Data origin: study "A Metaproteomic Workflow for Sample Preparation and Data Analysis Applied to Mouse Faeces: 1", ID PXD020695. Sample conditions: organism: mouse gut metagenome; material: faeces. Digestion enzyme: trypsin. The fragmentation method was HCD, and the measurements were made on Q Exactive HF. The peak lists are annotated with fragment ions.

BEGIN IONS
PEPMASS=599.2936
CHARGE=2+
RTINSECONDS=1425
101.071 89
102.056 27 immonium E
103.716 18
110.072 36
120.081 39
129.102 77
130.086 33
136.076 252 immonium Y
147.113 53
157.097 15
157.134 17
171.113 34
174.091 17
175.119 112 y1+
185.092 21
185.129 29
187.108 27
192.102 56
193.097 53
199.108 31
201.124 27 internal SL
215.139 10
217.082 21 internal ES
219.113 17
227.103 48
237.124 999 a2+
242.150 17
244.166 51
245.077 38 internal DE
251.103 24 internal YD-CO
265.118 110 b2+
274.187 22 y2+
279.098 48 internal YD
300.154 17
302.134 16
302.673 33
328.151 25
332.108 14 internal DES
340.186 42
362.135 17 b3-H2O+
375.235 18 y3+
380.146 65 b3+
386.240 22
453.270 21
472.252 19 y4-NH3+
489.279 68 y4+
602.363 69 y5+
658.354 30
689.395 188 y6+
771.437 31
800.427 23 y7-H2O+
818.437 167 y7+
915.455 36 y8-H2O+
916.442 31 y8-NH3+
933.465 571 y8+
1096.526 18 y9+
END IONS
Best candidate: TYDESLNTVR (99%)
Formula: C50H80N14O20; Precursor mass error: +4.4 ppm; Bonds covered: 9 of 9; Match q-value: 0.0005; Neutral mass: 1196.573 Da; Residues the ladder does not order: none